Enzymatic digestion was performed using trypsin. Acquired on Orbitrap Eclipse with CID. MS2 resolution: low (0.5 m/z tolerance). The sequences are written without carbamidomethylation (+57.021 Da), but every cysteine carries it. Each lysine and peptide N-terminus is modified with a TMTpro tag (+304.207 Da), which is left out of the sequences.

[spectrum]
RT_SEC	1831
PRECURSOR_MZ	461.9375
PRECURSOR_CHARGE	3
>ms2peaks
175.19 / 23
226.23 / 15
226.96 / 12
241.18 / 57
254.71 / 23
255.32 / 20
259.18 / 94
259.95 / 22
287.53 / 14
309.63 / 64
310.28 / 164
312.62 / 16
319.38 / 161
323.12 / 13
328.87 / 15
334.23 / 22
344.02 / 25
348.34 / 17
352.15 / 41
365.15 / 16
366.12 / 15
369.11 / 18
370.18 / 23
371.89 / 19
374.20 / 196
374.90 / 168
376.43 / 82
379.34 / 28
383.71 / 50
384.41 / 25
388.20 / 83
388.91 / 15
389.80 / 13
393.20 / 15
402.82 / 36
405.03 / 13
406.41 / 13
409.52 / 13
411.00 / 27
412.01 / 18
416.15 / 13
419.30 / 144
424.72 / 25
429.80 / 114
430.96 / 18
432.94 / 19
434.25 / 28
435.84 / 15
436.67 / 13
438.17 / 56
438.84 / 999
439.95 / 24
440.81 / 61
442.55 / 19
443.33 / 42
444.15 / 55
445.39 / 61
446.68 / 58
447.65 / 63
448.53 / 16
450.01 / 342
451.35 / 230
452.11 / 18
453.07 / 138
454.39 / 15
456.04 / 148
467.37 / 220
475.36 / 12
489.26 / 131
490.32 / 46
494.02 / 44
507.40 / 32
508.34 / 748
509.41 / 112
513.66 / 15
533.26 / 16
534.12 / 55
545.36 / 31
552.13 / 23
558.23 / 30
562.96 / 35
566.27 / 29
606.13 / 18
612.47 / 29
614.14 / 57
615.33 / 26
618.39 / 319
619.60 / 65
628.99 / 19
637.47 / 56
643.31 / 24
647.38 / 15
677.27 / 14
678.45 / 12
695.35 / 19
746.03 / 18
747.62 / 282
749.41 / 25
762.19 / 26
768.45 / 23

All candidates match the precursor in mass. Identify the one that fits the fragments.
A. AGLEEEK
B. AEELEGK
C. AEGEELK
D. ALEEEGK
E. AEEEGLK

ALEEEGK, option D. Counting the matched b and y ions gives 5 for A, 9 for B, 5 for C, 12 for D and 4 for E.

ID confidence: 99%
Annotated peaks:
ion	m/z
y3++	319.38
b4++	374.20
b1+	376.43
b5-H2O++	429.80
b5++	438.84
y1+	451.35
p-H2O+++	456.04
b6++	467.37
b2+	489.26
y2+	508.34
y2+ isotope	509.41
b3+	618.39
y3+	637.47
b4+	747.62